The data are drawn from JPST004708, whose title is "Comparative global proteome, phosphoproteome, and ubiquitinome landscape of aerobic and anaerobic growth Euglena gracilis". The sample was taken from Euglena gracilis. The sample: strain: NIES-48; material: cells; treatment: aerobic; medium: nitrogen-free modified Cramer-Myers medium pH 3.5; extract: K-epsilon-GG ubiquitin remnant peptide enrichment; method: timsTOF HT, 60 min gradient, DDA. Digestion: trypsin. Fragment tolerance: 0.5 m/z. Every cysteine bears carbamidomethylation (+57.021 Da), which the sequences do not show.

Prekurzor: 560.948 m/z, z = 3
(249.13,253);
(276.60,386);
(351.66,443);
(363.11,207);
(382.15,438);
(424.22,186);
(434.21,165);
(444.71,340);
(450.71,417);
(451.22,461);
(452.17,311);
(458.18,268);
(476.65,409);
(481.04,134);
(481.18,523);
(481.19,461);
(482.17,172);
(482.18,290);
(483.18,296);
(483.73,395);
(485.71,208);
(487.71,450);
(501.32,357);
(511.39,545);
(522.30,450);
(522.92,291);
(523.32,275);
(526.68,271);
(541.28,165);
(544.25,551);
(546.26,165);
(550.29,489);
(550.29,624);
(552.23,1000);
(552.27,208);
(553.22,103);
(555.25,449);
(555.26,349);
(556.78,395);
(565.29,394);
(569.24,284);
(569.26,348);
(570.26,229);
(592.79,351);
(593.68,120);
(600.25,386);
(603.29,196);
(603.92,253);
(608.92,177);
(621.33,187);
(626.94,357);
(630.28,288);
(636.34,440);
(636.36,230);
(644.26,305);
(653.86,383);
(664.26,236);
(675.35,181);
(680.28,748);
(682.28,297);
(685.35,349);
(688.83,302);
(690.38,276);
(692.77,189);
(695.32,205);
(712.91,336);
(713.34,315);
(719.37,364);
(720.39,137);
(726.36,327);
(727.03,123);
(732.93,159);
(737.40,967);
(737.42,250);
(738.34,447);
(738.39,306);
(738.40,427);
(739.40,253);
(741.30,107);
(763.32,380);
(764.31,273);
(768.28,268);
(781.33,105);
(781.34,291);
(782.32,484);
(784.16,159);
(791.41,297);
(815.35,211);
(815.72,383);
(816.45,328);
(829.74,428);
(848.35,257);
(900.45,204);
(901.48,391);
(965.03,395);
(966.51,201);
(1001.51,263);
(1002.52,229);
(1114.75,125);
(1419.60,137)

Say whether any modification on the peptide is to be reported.
None.

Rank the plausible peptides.
THQNAQTYTNVYIK
Assignment confidence: secure, 99%
Competing matches: -

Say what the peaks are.
ion	m/z
b5^2	276.60
y7^2	451.22
b4	481.18
y8^2	501.32
y4	522.30
b5	552.23
parent-H2O^3	555.25
y9^2	565.29
b11^2	630.28
y5	636.34
b6	680.28
y6	737.40
b7	781.34
y7	900.45
y8	1001.51

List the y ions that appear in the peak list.
y4, y5, y6, y7, y8 and y9.

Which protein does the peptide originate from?
Polyadenylate-binding protein (PABP1D, A0AA51UD16), residues 177 to 190.

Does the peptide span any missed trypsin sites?
None were missed.

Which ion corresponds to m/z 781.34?
m/z 781.34 represents b7, namely the first 7 residues (THQNAQT), charge 1+.